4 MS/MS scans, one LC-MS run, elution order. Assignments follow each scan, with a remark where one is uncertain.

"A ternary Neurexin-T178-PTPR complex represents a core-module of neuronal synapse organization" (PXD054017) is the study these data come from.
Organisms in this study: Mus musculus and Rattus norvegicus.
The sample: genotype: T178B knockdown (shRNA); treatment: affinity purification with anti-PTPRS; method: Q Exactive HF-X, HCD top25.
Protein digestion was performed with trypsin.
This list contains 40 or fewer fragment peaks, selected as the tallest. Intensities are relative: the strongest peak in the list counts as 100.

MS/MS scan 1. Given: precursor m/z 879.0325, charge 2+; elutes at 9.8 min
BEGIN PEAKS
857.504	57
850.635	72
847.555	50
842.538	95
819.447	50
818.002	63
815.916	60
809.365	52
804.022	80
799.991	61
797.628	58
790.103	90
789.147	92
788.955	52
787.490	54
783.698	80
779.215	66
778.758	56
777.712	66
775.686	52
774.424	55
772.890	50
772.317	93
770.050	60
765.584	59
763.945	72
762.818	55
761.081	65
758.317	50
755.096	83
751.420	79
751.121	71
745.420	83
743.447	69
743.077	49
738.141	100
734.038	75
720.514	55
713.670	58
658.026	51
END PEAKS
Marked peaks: no assignments
Peptide call: no confident match

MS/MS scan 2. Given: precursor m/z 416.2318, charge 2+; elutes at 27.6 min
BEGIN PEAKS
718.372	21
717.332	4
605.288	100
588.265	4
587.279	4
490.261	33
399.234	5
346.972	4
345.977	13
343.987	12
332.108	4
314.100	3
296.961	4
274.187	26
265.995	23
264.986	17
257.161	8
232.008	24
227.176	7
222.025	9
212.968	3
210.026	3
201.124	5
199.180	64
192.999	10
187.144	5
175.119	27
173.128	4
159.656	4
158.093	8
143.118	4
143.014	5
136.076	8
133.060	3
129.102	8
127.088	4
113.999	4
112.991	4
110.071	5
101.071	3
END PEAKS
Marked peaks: no assignments
Peptide call: unknown

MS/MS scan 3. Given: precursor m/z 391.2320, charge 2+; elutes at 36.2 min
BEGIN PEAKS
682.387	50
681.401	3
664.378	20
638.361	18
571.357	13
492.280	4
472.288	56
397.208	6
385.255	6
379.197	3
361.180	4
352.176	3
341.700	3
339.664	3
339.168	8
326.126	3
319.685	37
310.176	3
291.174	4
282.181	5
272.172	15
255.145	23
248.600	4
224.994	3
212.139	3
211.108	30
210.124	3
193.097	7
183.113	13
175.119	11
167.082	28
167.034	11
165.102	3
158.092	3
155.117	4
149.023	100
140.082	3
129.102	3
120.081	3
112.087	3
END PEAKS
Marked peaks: 175.12 [y1], 272.17 [y2], 385.26 [y3], 472.29 [y4], 571.36 [y5], 211.11 [b2], 310.18 [b3], 397.21 [b4], 158.09 [y1-NH3], 255.15 [y2-NH3], 193.10 [b2-H2O], 379.20 [b4-H2O], 492.28 [b5-H2O], 183.11 [a2], 282.18 [a3], 112.09 [Imm-R-NH3]
Peptide call: (+42.01)-APVSLPR
Reliability: low

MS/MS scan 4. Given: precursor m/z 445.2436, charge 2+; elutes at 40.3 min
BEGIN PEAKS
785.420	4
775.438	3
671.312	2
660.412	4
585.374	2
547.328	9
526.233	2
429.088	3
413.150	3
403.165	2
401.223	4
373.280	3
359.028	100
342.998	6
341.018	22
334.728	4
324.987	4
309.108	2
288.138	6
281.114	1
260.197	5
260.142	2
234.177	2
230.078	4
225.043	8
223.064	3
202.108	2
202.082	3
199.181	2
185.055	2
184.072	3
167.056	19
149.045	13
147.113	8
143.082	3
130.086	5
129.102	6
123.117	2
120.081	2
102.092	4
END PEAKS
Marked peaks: no assignments
Peptide call: no peptide assigned